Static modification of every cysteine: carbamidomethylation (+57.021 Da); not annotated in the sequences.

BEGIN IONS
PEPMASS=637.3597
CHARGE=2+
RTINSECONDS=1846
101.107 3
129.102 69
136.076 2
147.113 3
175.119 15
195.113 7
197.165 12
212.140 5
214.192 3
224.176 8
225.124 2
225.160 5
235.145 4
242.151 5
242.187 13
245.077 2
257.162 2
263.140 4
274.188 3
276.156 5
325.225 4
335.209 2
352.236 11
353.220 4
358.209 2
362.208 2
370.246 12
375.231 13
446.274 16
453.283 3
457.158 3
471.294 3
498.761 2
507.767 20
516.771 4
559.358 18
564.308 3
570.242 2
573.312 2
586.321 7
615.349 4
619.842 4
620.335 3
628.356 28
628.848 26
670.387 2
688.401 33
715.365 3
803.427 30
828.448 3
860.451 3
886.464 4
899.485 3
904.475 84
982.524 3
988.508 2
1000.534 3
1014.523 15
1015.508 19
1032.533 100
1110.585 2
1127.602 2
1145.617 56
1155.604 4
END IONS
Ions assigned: {"y1 +R": 175.119, "y2 +V": 274.188, "y4 +AT": 446.274, "y5 +L": 559.358, "y6 +E": 688.401, "y7 +D": 803.427, "y8 +T": 904.475, "y9 +Q": 1032.533, "y9^2+": 516.771, "y10 +L": 1145.617, "y10^2+": 573.312, "b2 +KL": 242.187, "b3 +Q": 370.246, "b4 +T": 471.294, "b5 +D": 586.321, "b6 +E": 715.365, "b7 +L": 828.448, "b8 +A": 899.485, "b9 +T": 1000.534, "y2-NH3": 257.162, "y3-NH3": 358.209, "y6-H2O": 670.387, "y8-H2O": 886.464, "y9-H2O": 1014.523, "y9-NH3": 1015.508, "y9-H2O^2+": 507.767, "y10-H2O": 1127.602, "y10-H2O^2+": 564.308, "b2-H2O": 224.176, "b2-NH3": 225.160, "b3-H2O": 352.236, "b3-NH3": 353.220, "b4-H2O": 453.283, "b9-H2O": 982.524, "a1": 101.107, "a2": 214.192, "prec-H2O^2+": 628.356, "prec-NH3^2+": 628.848, "int. LQ": 242.151, "int. DE": 245.077}
Proposed sequence: KLQTDELATVR
Reliability: 99%
Chemical formula: C54H96N16O19; Error: +0.8 ppm; Matched intensity: 78%; Cleavages seen: 10 of 10; Protein: Protease Do-like 1 (KIW84_011471, A0A9D5GUQ2); Observed mass: 1272.705 Da

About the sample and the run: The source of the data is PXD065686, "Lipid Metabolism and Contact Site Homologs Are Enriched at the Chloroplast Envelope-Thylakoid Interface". This sample is of Lathyrus oleraceus origin. Sample details: material: chloroplast membrane fraction; extract: sucrose gradient membrane fraction, in-gel tryptic digest. The peptides come from proteins digested with trypsin. The instrument in this experiment was Orbitrap Eclipse.